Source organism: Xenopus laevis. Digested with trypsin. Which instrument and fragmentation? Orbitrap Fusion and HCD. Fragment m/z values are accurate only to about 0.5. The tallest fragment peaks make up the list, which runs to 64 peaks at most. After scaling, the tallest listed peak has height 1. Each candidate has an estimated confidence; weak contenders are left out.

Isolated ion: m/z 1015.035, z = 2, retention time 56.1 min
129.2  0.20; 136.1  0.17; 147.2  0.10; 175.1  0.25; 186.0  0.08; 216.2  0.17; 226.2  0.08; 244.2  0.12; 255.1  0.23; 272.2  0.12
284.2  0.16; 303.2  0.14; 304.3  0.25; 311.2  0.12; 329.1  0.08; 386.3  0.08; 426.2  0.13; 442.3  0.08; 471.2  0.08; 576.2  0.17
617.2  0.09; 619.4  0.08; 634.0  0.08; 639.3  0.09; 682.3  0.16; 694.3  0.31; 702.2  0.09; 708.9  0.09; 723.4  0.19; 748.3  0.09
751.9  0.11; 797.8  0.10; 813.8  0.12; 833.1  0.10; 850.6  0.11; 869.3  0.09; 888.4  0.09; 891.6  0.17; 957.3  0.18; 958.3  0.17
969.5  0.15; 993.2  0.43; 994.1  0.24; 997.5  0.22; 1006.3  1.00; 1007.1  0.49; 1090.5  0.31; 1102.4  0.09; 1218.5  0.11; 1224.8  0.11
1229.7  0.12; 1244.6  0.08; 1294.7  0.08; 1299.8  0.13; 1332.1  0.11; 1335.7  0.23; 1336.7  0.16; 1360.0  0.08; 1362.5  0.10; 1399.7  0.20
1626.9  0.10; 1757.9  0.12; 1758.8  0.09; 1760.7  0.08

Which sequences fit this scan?
NTIGNIAVRPGLEGYAMPR (prob. 0.99)

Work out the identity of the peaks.
136.1: imm(Y)
175.1: y1+
216.2: b2+
255.1: y2-NH3+
272.2: y2+
311.2: b3-H2O+
329.1: b3+
386.3: b4+
619.4: y5-H2O+
694.3: y6+
708.9: y13++
1006.3: p-H2O++
1090.5: y10+
1229.7: y11-NH3+
1335.7: b13+
1336.7: b13+ isotope
1399.7: y13-NH3+
1626.9: b16+
1757.9: b17+
1758.8: b17+ isotope

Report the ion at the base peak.
m/z 1006.3 is assigned as p-H2O++, that is, the whole peptide after loss of water.

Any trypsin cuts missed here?
Zero.

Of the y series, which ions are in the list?
y1, y2, y6, y10 and y13.